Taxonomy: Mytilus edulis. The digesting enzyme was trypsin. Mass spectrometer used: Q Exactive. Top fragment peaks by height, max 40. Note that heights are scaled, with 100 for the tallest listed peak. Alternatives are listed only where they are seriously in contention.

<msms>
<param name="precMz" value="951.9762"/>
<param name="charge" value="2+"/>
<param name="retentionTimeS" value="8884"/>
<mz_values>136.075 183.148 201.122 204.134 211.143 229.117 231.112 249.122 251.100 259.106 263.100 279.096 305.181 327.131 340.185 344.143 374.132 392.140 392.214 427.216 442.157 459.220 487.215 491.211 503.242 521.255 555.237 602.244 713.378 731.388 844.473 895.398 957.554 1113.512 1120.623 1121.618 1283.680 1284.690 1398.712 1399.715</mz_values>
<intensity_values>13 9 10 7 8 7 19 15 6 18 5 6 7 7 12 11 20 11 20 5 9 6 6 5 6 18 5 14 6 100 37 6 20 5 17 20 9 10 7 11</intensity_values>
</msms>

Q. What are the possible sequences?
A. EFDLDYYLLPIESTGK - 99%

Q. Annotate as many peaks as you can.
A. 136.075: imm Y, 183.148: int LP-CO, 201.122: int DL-CO, 204.134: y2, 211.143: int LP, 229.117: int DL, 249.122: a2, 251.100: int DY-CO, 259.106: b2-H2O, 263.100: int FD, 279.096: int DY, 305.181: y3, 327.131: int YY, 340.185: int PIE, 344.143: int DLD, 374.132: b3-H2O, 392.140: b3, 392.214: y4, 427.216: int PIES, 442.157: int DYY, 487.215: b4-H2O, 491.211: int FDLD, 503.242: y5-H2O, 521.255: y5, 602.244: b5-H2O, 713.378: y7-H2O, 731.388: y7, 844.473: y8, 957.554: y9, 1120.623: y10, 1121.618: y10 isotope, 1283.680: y11, 1284.690: y11 isotope, 1398.712: y12, 1399.715: y12 isotope

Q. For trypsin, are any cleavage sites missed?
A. No site was missed.

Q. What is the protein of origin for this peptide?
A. Uncharacterized protein (MEDL_47423, A0A8S3TU63), residues 356 to 371.

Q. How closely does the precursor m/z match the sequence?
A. The deviation from the calculated m/z of 951.9722 is +4.2 ppm.

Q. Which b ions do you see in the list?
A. b3.